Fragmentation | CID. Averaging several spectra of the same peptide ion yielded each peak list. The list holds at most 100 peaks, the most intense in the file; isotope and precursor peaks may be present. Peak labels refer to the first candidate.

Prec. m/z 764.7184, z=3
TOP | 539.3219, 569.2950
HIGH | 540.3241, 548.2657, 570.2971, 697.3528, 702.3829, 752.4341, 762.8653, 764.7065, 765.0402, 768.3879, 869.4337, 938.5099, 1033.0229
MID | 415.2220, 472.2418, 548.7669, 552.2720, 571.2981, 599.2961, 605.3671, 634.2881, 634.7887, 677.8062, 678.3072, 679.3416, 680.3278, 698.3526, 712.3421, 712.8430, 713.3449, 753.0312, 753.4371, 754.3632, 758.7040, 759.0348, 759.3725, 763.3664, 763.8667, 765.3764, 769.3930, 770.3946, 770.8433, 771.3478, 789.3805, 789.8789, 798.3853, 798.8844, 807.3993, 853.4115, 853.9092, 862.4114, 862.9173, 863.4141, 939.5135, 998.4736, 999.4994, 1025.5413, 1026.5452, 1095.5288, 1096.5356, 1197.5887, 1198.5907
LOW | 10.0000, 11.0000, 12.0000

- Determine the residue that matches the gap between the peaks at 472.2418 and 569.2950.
  The two peaks differ by 97.0532; this matches proline (P), residue mass 97.0528.

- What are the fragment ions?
  - y_4, 415.22
- y_5 +G, 472.24
- y_6 +P, 569.30
- y_7 +Q, 697.35
- y_8 +A, 768.39
- y_9 +T, 869.43
- y_10 +E, 998.47
- y_11 +P, 1095.53
- y_11²⁺, 548.27
- y_13²⁺ +N(+0.98)G, 634.29
- y_14²⁺ +S, 677.81
- y_15²⁺ +W, 770.84
- b_5, 605.37
- b_6 +F, 752.43
- b_7 +W, 938.51
- b_8 +S, 1025.54
- b_10 +N(+0.98)G, 1197.59
- b_10²⁺, 599.30
- b_12²⁺ +PE, 712.34
- b_13²⁺ +T, 762.87
- b_14²⁺ +A, 798.39
- b_15²⁺ +Q, 862.41
- y_6-NH3, 552.27
- y_7-NH3, 680.33
- b_14-H2O²⁺, 789.38
- b_15-H2O²⁺, 853.41
- p-H2O³⁺, 758.70
- p³⁺, 764.71
- y_11²⁺ isotope, 548.77
- y_6 isotope, 570.30
- y_6 2nd isotope, 571.30
- y_13²⁺ isotope, 634.79
- y_14²⁺ isotope, 678.31
- y_7 isotope, 698.35
- b_12²⁺ isotope, 712.84
- b_12²⁺ 2nd isotope, 713.34
- b_6 isotope, 753.44
- p-H2O³⁺ isotope, 759.03
- p-H2O³⁺ 2nd isotope, 759.37
- b_13²⁺ isotope, 763.37
- b_13²⁺ 2nd isotope, 763.87
- p³⁺ isotope, 765.04
- p³⁺ 2nd isotope, 765.38
- y_8 isotope, 769.39
- y_8 2nd isotope, 770.39
- y_15²⁺ isotope, 771.35
- b_14-H2O²⁺ isotope, 789.88
- b_14²⁺ isotope, 798.88
- b_15-H2O²⁺ isotope, 853.91
- b_15²⁺ isotope, 862.92
- b_15²⁺ 2nd isotope, 863.41
- b_7 isotope, 939.51
- b_8 isotope, 1026.55
- y_11 isotope, 1096.54
- b_10 isotope, 1198.59

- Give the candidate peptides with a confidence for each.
  LLQHLFWSN(+0.98)GPETAQPGPGNK
Estimated confidence: 99%
Could also be: none

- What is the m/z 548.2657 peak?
  m/z 548.2657 corresponds to y_11²⁺, i.e. the last 11 residues (PETAQPGPGNK), charge 2+.

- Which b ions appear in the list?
  b5, b6, b7, b8, b10, b12, b13, b14 and b15.